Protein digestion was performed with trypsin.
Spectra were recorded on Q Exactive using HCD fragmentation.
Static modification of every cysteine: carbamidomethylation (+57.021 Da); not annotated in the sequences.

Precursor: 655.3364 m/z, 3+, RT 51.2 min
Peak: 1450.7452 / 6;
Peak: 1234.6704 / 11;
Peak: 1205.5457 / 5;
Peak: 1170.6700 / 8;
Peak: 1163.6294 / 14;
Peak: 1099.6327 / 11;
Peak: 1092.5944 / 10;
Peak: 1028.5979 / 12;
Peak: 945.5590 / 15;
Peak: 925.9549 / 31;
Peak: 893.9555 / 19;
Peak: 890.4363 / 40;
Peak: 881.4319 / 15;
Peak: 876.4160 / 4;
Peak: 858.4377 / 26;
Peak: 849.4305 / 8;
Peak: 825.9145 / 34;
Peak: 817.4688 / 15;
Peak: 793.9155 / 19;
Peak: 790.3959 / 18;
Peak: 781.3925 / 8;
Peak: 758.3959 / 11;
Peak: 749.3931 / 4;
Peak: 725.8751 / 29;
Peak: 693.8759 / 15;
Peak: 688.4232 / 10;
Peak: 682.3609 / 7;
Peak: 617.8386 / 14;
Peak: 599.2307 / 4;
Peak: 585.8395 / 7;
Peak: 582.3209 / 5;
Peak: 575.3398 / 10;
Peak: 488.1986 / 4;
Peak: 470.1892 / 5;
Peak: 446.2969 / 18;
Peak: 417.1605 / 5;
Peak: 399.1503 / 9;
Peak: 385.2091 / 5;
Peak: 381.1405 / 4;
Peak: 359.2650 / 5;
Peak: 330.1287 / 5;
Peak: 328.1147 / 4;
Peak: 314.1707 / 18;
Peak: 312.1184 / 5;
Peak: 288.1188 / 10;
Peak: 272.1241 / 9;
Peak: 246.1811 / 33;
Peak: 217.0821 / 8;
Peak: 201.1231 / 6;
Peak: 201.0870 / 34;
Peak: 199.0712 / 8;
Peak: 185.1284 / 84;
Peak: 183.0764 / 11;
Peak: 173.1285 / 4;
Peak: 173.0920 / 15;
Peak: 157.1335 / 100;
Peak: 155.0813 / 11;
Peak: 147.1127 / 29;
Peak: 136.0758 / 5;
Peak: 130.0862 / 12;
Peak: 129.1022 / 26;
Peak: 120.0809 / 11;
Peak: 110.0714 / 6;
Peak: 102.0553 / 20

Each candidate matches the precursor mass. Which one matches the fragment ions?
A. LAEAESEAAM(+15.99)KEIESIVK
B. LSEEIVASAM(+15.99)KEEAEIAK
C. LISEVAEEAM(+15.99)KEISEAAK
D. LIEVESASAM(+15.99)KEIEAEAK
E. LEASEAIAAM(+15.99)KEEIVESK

Answer: A (LAEAESEAAM(+15.99)KEIESIVK).

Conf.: 99%
Fragment annotation:
102.06  Imm-E
129.10  y1-H2O
130.09  y1-NH3
147.11  y1
157.13  a2
173.09  int(AE-CO)
173.13  int(SI-CO)
183.08  int(AE-H2O)
185.13  b2
199.07  int(ES-H2O)
201.09  int(AE)
201.12  int(SI)
217.08  int(ES)
246.18  y2
272.12  int(AEA)
288.12  int(AES)
312.12  int(EAE-H2O)
314.17  b3
330.13  int(EAE)
359.27  y3
385.21  b4
417.16  int(EAES)
446.30  y4
575.34  y5
582.32  y10++
585.84  y11-CH4SO++
617.84  y11++
682.36  y12++
688.42  y6
693.88  y13-CH4SO++
725.88  y13++
758.40  y14-CH4SO++
781.39  y14-H2O++
790.40  y14++
793.92  y15-CH4SO++
817.47  y7
825.91  y15++
858.44  y16-CH4SO++
881.43  y16-H2O++
890.44  y16++
893.96  y17-CH4SO++
925.95  y17++
945.56  y8
1028.60  y9-CH4SO
1092.59  y9
1099.63  y10-CH4SO
1163.63  y10
1170.67  y11-CH4SO
1234.67  y11
1450.75  y13